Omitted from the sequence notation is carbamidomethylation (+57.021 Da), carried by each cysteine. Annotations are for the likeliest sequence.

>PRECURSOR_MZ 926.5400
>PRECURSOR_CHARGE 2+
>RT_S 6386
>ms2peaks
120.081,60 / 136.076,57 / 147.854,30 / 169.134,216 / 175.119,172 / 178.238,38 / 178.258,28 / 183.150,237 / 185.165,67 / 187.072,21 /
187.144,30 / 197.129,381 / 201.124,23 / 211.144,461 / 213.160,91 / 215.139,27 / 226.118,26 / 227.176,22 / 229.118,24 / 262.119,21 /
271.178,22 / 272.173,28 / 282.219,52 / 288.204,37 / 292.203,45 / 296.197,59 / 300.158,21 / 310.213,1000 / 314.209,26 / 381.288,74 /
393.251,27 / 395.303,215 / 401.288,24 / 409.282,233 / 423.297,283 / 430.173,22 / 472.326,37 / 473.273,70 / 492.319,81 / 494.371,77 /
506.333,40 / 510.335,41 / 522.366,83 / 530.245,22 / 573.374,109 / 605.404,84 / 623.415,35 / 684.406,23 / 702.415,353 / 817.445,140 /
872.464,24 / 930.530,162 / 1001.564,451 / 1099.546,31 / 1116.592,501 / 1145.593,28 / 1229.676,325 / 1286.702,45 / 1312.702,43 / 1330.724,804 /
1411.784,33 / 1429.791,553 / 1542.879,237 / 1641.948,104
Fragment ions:
y1: 175.119
y2: 288.204
y3: 401.288
y4: 472.326
y5: 573.374
y6: 702.415
y7: 817.445
y8: 930.530
y9: 1001.564
y10: 1116.592
y11: 1229.676
y12: 1330.724
y13: 1429.791
y14: 1542.879
y15: 1641.948
b2: 211.144
b3: 310.213
b4: 423.297
b5: 522.366
b6: 623.415
y2-NH3: 271.178
y6-H2O: 684.406
y12-H2O: 1312.702
y13-H2O: 1411.784
b3-H2O: 292.203
b6-H2O: 605.404
a2: 183.150
a3: 282.219
a4: 395.303
a5: 494.371
PV-CO internal: 169.134
VI-CO internal: 185.165
DA internal: 187.072
TL-CO internal: 187.144
PV internal: 197.129
VT internal: 201.124
VI internal: 213.160
TL internal: 215.139
LI internal: 227.176
LD internal: 229.118
IVT-H2O internal: 296.197
LDA internal: 300.158
IVT internal: 314.209
PVIV internal: 409.282
Suggested sequence: LPVIVTLDALDETALIR - 99%
Mods: none
Elemental formula: C84H146N20O26
Mass error: -3.4 ppm
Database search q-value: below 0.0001
Taxon: Moorella thermoacetica
Observed mass: 1851.065 Da
Order not shown by the fragments: L1-P2

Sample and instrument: Organism(s): Moorella thermoacetica ATCC 39073. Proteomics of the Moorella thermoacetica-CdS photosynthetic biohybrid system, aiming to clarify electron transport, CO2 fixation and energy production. Sample details: strain: ATCC 39073. Protein digestion was performed with trypsin. Mass spectrometer: Orbitrap Fusion Lumos. Fragmentation method: HCD.